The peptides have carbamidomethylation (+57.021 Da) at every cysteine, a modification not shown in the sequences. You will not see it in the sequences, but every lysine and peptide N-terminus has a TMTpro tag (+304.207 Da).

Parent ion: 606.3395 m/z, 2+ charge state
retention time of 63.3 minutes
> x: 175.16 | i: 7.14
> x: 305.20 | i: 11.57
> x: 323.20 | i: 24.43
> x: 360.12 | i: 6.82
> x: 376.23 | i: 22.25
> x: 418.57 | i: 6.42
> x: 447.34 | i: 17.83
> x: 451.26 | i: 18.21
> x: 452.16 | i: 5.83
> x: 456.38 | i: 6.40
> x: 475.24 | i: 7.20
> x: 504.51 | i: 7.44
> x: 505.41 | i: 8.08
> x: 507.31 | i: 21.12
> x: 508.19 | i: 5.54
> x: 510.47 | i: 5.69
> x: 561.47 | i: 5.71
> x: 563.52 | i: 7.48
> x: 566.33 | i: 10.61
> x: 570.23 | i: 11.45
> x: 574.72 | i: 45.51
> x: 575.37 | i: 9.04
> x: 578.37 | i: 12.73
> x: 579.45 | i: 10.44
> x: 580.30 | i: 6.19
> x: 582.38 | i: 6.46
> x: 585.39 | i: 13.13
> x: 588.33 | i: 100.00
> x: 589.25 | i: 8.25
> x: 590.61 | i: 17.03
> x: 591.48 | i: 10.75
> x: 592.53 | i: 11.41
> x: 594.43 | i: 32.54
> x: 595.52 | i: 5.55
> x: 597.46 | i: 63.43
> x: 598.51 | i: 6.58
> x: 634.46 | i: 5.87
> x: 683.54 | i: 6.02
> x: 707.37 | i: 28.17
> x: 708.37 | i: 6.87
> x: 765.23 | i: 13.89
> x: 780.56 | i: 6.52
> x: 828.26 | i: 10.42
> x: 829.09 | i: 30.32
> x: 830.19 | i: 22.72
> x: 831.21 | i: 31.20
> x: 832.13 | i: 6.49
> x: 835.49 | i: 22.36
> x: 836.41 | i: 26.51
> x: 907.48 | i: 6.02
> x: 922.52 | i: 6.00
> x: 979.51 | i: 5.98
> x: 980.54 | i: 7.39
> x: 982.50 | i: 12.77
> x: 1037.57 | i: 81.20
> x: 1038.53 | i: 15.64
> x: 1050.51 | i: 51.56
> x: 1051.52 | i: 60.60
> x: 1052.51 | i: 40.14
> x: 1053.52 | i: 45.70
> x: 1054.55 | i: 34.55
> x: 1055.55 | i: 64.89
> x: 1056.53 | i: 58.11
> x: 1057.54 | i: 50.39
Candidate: AAFLQSDR - 99%
Modifications: only the fixed ones
Monoisotopic mass: 1210.6631 Da
Share of listed intensity explained: 28%
Bonds covered: 7 of 7
Precursor neutral mass: 1210.664 Da
Cleavage: one end was not made by the enzyme
Order taken from the database: none
Explained peaks:
> x: 175.16 | i: 7.14 | ion: y1
> x: 305.20 | i: 11.57 | ion: ?
> x: 323.20 | i: 24.43 | ion: ?
> x: 360.12 | i: 6.82 | ion: y3-NH3
> x: 376.23 | i: 22.25 | ion: b1
> x: 418.57 | i: 6.42 | ion: ?
> x: 447.34 | i: 17.83 | ion: b2
> x: 451.26 | i: 18.21 | ion: ?
> x: 452.16 | i: 5.83 | ion: ?
> x: 456.38 | i: 6.40 | ion: ?
> x: 475.24 | i: 7.20 | ion: ?
> x: 504.51 | i: 7.44 | ion: ?
> x: 505.41 | i: 8.08 | ion: y4
> x: 507.31 | i: 21.12 | ion: ?
> x: 508.19 | i: 5.54 | ion: ?
> x: 510.47 | i: 5.69 | ion: ?
> x: 561.47 | i: 5.71 | ion: ?
> x: 563.52 | i: 7.48 | ion: ?
> x: 566.33 | i: 10.61 | ion: a3
> x: 570.23 | i: 11.45 | ion: ?
> x: 574.72 | i: 45.51 | ion: ?
> x: 575.37 | i: 9.04 | ion: ?
> x: 578.37 | i: 12.73 | ion: ?
> x: 579.45 | i: 10.44 | ion: ?
> x: 580.30 | i: 6.19 | ion: ?
> x: 582.38 | i: 6.46 | ion: ?
> x: 585.39 | i: 13.13 | ion: ?
> x: 588.33 | i: 100.00 | ion: ?
> x: 589.25 | i: 8.25 | ion: ?
> x: 590.61 | i: 17.03 | ion: ?
> x: 591.48 | i: 10.75 | ion: ?
> x: 592.53 | i: 11.41 | ion: ?
> x: 594.43 | i: 32.54 | ion: b3
> x: 595.52 | i: 5.55 | ion: b3 13C
> x: 597.46 | i: 63.43 | ion: precursor-H2O^2
> x: 598.51 | i: 6.58 | ion: ?
> x: 634.46 | i: 5.87 | ion: ?
> x: 683.54 | i: 6.02 | ion: ?
> x: 707.37 | i: 28.17 | ion: b4
> x: 708.37 | i: 6.87 | ion: b4 13C
> x: 765.23 | i: 13.89 | ion: y6
> x: 780.56 | i: 6.52 | ion: ?
> x: 828.26 | i: 10.42 | ion: ?
> x: 829.09 | i: 30.32 | ion: ?
> x: 830.19 | i: 22.72 | ion: ?
> x: 831.21 | i: 31.20 | ion: ?
> x: 832.13 | i: 6.49 | ion: ?
> x: 835.49 | i: 22.36 | ion: b5
> x: 836.41 | i: 26.51 | ion: y7
> x: 907.48 | i: 6.02 | ion: ?
> x: 922.52 | i: 6.00 | ion: b6
> x: 979.51 | i: 5.98 | ion: ?
> x: 980.54 | i: 7.39 | ion: ?
> x: 982.50 | i: 12.77 | ion: ?
> x: 1037.57 | i: 81.20 | ion: b7
> x: 1038.53 | i: 15.64 | ion: b7 13C
> x: 1050.51 | i: 51.56 | ion: ?
> x: 1051.52 | i: 60.60 | ion: ?
> x: 1052.51 | i: 40.14 | ion: ?
> x: 1053.52 | i: 45.70 | ion: ?
> x: 1054.55 | i: 34.55 | ion: ?
> x: 1055.55 | i: 64.89 | ion: ?
> x: 1056.53 | i: 58.11 | ion: ?
> x: 1057.54 | i: 50.39 | ion: ?

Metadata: Sampled organism(s): Rattus norvegicus. Recorded for this sample: strain: Sprague Dawley; material: supraoptic nucleus (neuronal cell bodies); group: treatments mixed within TMT plex: control and 48 h water deprivation; fraction: 13. Proteins were cut into peptides with trypsin. Data were collected with CID fragmentation on Orbitrap Fusion Lumos. The fragment scans are low resolution (about ±0.5 m/z).